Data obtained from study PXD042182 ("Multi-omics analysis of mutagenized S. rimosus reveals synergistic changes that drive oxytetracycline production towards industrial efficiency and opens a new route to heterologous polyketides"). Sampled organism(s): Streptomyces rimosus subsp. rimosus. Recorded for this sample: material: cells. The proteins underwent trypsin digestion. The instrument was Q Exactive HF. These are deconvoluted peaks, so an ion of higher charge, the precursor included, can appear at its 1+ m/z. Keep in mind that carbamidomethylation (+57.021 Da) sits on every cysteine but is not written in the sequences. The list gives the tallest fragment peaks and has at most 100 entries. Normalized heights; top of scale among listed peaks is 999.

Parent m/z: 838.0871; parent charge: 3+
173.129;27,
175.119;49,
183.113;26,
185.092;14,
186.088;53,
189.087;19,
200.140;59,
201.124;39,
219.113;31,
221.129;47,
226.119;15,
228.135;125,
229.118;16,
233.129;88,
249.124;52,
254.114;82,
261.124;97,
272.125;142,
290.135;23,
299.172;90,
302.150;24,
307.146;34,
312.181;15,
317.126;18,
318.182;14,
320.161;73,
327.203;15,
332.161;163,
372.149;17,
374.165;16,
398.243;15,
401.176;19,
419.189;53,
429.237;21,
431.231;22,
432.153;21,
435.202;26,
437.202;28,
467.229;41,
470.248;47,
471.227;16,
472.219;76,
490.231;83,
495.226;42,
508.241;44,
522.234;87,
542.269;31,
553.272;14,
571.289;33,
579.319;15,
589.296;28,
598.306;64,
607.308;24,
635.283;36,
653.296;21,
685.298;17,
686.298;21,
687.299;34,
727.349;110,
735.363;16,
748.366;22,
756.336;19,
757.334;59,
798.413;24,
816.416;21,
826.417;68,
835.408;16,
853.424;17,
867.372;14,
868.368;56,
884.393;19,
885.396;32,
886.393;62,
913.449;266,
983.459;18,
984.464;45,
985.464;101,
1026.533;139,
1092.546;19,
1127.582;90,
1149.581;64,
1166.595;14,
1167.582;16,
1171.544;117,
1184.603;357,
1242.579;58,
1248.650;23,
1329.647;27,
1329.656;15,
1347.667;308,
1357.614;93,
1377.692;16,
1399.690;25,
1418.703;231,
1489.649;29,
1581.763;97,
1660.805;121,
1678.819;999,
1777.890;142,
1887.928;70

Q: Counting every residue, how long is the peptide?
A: It contains 23 residues.

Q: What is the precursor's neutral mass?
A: 2511.239 Da, the result of (m/z minus 1.00728) times 3.

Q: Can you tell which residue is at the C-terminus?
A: Arginine [R].

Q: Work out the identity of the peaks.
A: 1678.82 y15, 1184.60 y11, 1347.67 y12, 913.45 y8, 1418.70 y13, 332.16 PYA internal, 1777.89 y16, 272.13 b3-H2O, 1026.53 y9, 228.14 VQ internal, 1660.81 y15-H2O, 727.35 y6, 1581.76 y14, 261.12 PY internal, 299.17 AVQ internal, 1127.58 y10, 233.13 PY-CO internal, 490.23 b5-H2O, 320.16 TFA internal, 1887.93 y17-H2O, 826.42 y7, 598.31 y5, 200.14 VQ-CO internal, 419.19 b4-H2O, 186.09 QG internal, 249.12 TF internal, 175.12 y1, 221.13 TF-CO internal, 470.25 y4, 508.24 b5, 495.23 PYAY internal, 201.12 LS internal, 219.11 FA internal, 437.20 b4, 589.30 b6-H2O, 173.13 LS-CO internal, 183.11 LS-H2O internal, 302.15 TFA-H2O internal, 607.31 b6, 290.14 b3, 431.23 VPYA internal, 653.30 PYAYGT internal, 429.24 LSVE internal, 189.09 b2, 229.12 VE internal, 735.36 b7, 1167.58 y11-NH3, 312.18 y2, 327.20 VQV internal, 398.24 AVQV internal, 1329.66 y12-H2O, 1166.60 y11-H2O, 318.18 FAV internal

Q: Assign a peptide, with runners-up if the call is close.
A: STTFAVQVPYAYGTLSVEQGTHR
Est. probability: 99%

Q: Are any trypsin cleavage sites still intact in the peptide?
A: Missed cleavages: none.

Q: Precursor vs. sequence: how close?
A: Expected m/z 838.0871; deviation 0.0 ppm.

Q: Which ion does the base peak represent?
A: The ion observed at m/z 1678.819 is y15. It represents the last 15 residues (PYAYGTLSVEQGTHR), charge 1+.

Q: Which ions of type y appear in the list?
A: y1, y2, y4, y5, y6, y7, y8, y9, y10, y11, y12, y13, y14, y15 and y16.